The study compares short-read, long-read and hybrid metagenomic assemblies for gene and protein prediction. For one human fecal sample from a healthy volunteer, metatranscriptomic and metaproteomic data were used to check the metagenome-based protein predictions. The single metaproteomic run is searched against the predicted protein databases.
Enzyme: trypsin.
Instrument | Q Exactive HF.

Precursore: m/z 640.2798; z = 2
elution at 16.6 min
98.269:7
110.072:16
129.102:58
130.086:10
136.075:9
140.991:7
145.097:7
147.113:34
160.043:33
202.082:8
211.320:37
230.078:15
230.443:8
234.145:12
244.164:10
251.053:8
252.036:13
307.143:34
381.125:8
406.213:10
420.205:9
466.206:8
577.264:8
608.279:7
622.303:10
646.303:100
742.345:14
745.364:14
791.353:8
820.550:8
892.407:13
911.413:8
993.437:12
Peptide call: NDGTM(+15.99)VPEGESK (confident)
Precursor error: +4.1 ppm; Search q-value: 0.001; Neutral mass: 1278.545 Da
Interpreted peaks:
  147.113 y1 +K
  234.145 y2 +S
  420.205 y4 +GE
  646.303 y6 +PE
  745.364 y7 +V
  892.407 y8 +M(+15.99)
  993.437 y9 +T
  230.078 b2 +ND
  129.102 y1-H2O
  130.086 y1-NH3
  202.082 a2
  608.279 prec-CH4SO++